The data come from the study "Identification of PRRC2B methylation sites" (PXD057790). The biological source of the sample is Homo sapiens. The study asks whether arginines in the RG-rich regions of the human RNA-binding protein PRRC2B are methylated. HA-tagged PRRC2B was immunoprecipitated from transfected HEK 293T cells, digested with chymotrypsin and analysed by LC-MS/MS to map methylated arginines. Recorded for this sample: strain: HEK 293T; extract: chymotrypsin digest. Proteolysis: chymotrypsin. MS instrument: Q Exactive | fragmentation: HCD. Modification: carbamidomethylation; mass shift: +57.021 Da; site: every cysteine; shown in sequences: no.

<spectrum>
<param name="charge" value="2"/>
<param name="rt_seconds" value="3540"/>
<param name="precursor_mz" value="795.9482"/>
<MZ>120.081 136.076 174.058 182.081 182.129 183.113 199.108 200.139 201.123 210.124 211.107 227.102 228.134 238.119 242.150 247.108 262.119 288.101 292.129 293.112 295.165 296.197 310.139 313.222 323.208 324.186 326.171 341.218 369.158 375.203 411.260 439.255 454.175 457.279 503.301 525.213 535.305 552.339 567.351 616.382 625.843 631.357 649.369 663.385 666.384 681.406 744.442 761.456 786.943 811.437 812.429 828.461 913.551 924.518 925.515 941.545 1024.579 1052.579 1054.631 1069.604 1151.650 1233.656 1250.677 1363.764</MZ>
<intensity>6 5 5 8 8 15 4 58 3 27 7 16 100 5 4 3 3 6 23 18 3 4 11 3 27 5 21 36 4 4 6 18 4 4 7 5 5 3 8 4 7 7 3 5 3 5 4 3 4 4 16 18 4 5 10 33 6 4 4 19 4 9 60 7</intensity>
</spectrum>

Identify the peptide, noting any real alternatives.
{"QVIPEVIKNFIQY": 0.98}

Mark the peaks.
182.081  y1
310.139  y2
812.429  y6
925.515  y7
1024.579  y8
1250.677  y10
625.843  y10²⁺
1363.764  y11
228.134  b2
341.218  b3
666.384  b6
292.129  y2-H2O
293.112  y2-NH3
1233.656  y10-NH3
210.124  b2-H2O
211.107  b2-NH3
323.208  b3-H2O
761.456  b7-H2O
1151.650  b10-NH3
200.139  a2
313.222  a3
786.943  precursor-H2O²⁺
199.108  PE-CO internal
227.102  PE internal
242.150  IQ internal
262.119  NF internal
326.171  PEV internal
375.203  NFI internal
439.255  VIPE internal
503.301  IKNF internal
567.351  PEVIK internal
120.081  immonium F
136.076  immonium Y